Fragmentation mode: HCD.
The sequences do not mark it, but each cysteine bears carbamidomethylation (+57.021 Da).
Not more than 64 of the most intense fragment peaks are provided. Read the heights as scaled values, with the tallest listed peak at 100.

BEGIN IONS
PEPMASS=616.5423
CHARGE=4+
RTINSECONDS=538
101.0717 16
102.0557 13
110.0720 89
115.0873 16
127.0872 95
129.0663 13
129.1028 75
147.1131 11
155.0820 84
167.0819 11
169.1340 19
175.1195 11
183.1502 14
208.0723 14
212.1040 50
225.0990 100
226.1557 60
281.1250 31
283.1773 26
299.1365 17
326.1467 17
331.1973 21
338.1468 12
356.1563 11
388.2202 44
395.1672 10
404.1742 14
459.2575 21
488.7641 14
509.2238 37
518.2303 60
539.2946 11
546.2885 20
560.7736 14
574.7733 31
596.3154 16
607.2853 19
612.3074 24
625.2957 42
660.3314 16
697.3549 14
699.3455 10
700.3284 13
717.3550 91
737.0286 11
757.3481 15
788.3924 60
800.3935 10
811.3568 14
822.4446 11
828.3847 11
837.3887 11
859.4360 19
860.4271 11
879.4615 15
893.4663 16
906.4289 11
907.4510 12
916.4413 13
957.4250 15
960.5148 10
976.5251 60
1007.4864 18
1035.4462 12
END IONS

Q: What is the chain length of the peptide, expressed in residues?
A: 26 residues in total.

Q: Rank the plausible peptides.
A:
#1 SHTSEGAHLDITPNSGAAGNSAGPKS, probability 0.99

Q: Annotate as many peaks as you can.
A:
  101.07 int GA-CO
  102.06 imm(E)
  110.07 imm(H)
  127.09 int GP-CO
  129.07 int GA
  155.08 int GP
  212.10 int PN
  225.10 b2+
  226.16 int PK
  281.13 int PNS-H2O
  283.18 int GPK
  299.14 int PNS
  326.15 b3+
  331.20 y3+
  356.16 int PNSG
  388.22 y4+
  395.17 b4-H2O+
  404.17 b8++
  459.26 y5+
  509.22 b10-H2O++
  518.23 b10++
  546.29 y6+
  574.77 b11++
  625.30 b12++
  660.33 y7+
  699.35 y8-H2O+
  700.33 y8-NH3+
  717.36 y8+
  788.39 y9+
  859.44 y10+
  1035.45 b10+

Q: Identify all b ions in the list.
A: b2, b3, b8, b10, b11 and b12.

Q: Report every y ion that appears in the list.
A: y3, y4, y5, y6, y7, y8, y9 and y10.

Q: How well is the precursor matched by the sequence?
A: Computed m/z 616.5428, giving -0.9 ppm error.